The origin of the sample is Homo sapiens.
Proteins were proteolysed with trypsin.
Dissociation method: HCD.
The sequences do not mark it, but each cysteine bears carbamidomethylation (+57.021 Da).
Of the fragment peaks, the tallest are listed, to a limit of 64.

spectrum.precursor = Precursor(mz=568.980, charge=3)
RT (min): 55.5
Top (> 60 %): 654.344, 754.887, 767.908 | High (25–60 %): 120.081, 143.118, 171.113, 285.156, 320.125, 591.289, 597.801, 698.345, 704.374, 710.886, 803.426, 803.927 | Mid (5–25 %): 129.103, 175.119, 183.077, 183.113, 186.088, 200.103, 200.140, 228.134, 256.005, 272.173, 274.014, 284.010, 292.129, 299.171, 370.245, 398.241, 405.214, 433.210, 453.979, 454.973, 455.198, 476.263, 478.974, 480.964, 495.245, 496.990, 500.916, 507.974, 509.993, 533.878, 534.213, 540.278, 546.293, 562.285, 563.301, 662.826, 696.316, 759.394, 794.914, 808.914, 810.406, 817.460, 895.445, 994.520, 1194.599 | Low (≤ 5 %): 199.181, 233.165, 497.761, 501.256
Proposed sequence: VANIIAEVAKNEFMR
Conf.: fairly confident
Mods: none; Elemental formula: C75H125N21O22S; Monoisotopic mass: 1703.9029 Da; Share of listed intensity explained: 53%; Bond coverage: 10 of 14; Protein match: Rap1 GTPase-GDP dissociation stimulator 1 (RAP1GDS1, P52306); Location: 68-82; Taxon: Homo sapiens
Peak identities:
- 120.081: imm F
- 143.118: a2
- 171.113: b2
- 175.119: y1
- 186.088: internal AN
- 200.140: internal AK
- 228.134: internal NI
- 285.156: b3
- 299.171: internal ANI
- 370.245: a4
- 398.241: b4
- 497.761: y8^2+
- 562.285: y9^2+
- 563.301: precursor-NH3^3+
- 597.801: y10^2+
- 654.344: y11^2+
- 696.316: y5
- 710.886: y12^2+
- 759.394: y13-NH3^2+
- 767.908: y13^2+
- 794.914: y14-NH3^2+
- 803.426: y14^2+
- 803.927: y14^2+ 13C
- 895.445: y7
- 994.520: y8
- 1194.599: y10